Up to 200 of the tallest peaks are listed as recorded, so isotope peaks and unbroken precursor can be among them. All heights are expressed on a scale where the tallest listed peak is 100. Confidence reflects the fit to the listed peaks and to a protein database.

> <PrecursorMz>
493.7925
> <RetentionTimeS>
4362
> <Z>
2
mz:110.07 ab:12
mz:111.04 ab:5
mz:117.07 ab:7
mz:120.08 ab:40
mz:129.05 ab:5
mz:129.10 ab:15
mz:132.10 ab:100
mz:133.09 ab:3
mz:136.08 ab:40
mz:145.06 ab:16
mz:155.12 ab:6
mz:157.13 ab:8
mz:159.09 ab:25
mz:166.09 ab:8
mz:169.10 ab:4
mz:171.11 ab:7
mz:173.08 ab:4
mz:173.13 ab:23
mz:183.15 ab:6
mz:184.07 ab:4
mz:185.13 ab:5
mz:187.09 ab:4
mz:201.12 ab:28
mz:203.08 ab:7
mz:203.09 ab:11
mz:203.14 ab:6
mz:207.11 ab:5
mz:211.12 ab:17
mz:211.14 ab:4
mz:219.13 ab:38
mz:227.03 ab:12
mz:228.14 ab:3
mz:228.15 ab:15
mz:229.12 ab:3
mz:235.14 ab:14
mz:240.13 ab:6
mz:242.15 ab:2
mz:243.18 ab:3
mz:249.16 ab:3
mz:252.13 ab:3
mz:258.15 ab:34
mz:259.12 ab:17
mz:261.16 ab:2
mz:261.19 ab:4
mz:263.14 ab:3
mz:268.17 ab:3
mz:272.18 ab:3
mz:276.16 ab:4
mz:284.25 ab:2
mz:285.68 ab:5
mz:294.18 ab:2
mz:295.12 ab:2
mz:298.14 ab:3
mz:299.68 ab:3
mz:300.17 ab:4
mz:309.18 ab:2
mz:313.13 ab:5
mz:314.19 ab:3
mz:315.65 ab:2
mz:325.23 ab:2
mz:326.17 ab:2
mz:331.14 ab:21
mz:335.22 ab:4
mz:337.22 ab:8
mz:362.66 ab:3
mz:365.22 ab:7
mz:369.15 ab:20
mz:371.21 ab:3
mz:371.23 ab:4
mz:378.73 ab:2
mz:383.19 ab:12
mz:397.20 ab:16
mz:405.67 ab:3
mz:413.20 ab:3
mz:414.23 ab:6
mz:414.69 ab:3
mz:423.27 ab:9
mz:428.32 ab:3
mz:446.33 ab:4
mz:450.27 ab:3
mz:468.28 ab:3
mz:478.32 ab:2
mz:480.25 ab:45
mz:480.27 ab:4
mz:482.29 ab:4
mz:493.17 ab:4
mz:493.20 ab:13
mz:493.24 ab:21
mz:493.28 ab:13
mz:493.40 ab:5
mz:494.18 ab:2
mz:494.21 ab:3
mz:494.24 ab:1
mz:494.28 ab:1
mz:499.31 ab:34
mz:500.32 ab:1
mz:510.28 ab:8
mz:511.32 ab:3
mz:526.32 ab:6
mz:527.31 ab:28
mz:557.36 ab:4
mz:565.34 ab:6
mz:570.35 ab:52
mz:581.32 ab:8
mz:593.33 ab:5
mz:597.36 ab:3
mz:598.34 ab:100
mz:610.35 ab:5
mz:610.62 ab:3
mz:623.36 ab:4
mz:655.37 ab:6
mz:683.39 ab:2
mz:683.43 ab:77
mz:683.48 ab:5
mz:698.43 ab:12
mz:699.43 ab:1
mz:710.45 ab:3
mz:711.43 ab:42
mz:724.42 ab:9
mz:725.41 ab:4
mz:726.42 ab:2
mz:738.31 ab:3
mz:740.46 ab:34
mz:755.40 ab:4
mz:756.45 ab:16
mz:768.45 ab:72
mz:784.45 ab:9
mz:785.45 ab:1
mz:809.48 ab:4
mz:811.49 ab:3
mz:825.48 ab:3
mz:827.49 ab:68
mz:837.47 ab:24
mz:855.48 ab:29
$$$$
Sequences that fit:
- ARWLALGSL 0.99
Intensity explained: 58%
Source protein: Endonuclease domain-containing 1 protein (ENDOD1, O94919)
Protein positions: 4-12
Measured neutral mass: 985.570 Da
Residues whose order the peaks leave open: A1-R2
Ion assignments: 132.10 = y1 +L; 219.13 = y2 +S; 276.16 = y3 +G; 228.15 = b2 +AR; 414.23 = b3 +W; 527.31 = b4 +L; 598.34 = b5 +A; 299.68 = b5 2+; 711.43 = b6 +L; 768.45 = b7 +G; 855.48 = b8 +S; 201.12 = y2-H2O; 258.15 = y3-H2O; 371.23 = y4-H2O; 211.12 = b2-NH3; 397.20 = b3-NH3; 510.28 = b4-NH3; 581.32 = b5-NH3; 837.47 = b8-H2O; 499.31 = a4; 570.35 = a5; 683.43 = a6; 740.46 = a7; 827.49 = a8; 117.07 = int. GS-CO; 145.06 = int. GS; 157.13 = int. LA-CO; 171.11 = int. LG; 185.13 = int. LA; 242.15 = int. ALG; 272.18 = int. WL-CO; 300.17 = int. WL; 371.21 = int. WLA; 159.09 = W immonium; 500.32 = a4 iso1

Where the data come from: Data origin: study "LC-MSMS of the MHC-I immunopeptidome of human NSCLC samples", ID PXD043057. Organism of origin: Homo sapiens. Digestion protocol: none (no protease). Run on orbitrap.